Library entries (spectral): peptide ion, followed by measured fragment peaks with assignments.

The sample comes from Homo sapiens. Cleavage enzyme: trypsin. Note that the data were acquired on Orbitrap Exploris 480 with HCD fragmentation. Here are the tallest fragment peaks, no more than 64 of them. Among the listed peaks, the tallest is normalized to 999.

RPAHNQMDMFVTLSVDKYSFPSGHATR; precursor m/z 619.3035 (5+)
120.081  999 imm F
129.067  98
129.102  419
136.076  526 imm Y
141.102  81 internal-PA-CO
147.077  136
147.112  109
169.097  88 internal-PA
173.128  227 internal-VT-CO
175.071  106
175.119  180 y(1)+
187.144  145 internal-TL-CO
197.129  89 internal-TL-H2O
201.123  168 internal-VT
215.139  119 internal-TL
219.079  80
219.149  643 internal-FV-CO
226.118  94
228.470  218
244.128  108 internal-DK
247.144  309 internal-FV
288.654  136 b(5)++
297.166  100
338.687  79
347.203  117 y(3)+
352.682  271 b(6)++
363.187  182 y(7)++
376.185  108
460.287  85
462.259  103 b(4)+
475.717  578 b(8)++
519.270  111
541.229  331 b(9)++
541.738  156
576.307  89 b(5)+
591.299  511
600.771  116
610.320  109
611.822  85
612.320  128
614.771  248 b(10)++
628.315  185 y(6)+
664.394  297
683.334  81 y(12)++
705.823  150 b(12)-H2O++
706.322  150 b(12)-NH3++
725.368  553 y(7)+
757.380  93
776.384  169 y(14)++
793.425  277
807.431  103
864.456  384
872.428  140 y(8)+
883.450  117 y(16)++
883.941  134
917.479  88
950.441  82
952.986  136
959.468  222 y(9)+
967.463  86
993.498  832
1037.523  115
1081.467  101 b(9)+
1122.525  177 y(10)+
Assignment confidence: 99%